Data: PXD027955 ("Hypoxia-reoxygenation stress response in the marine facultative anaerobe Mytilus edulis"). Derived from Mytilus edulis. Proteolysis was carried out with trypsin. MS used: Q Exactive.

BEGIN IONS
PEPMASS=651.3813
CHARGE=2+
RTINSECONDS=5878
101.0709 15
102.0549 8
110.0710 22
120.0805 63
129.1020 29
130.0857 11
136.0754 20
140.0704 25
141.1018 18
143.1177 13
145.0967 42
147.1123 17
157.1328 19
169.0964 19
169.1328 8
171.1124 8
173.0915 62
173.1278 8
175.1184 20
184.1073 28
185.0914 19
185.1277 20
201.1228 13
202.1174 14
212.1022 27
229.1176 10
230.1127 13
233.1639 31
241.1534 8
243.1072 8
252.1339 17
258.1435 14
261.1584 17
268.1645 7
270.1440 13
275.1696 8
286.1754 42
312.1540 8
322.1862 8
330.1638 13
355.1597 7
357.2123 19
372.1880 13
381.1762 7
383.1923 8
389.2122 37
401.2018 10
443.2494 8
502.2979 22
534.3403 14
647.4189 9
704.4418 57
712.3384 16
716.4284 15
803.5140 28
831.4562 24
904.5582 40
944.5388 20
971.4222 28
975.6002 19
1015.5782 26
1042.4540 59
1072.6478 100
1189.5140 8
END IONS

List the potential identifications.
QTPATVGILVFR [99%]

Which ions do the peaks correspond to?
1072.6478 (y(10)), 120.0805 (imm. F), 704.4418 (y(6)), 904.5582 (y(8)), 803.5140 (y(7)), 212.1022 (b(2)-H2O), 175.1184 (y(1)), 975.6002 (y(9)), 252.1339 (internal TPA-H2O), 101.0709 (a(1)), 258.1435 (internal TVG), 202.1174 (a(2)), 534.3403 (y(4)), 270.1440 (internal TPA), 230.1127 (b(2)), 647.4189 (y(5)), 322.1862 (y(2)), 381.1762 (b(4)-NH3)
Probably co-isolated: TAIAIDTIINQK [z=2] - 147.1123 (y(1)), 173.0915 (b(2)), 275.1696 (y(2)), 286.1754 (b(3)), 357.2123 (b(4)), 389.2122 (y(3)), 502.2979 (y(4)), 716.4284 (y(6)), 831.4562 (y(7)), 944.5388 (y(8)), 1015.5782 (y(9))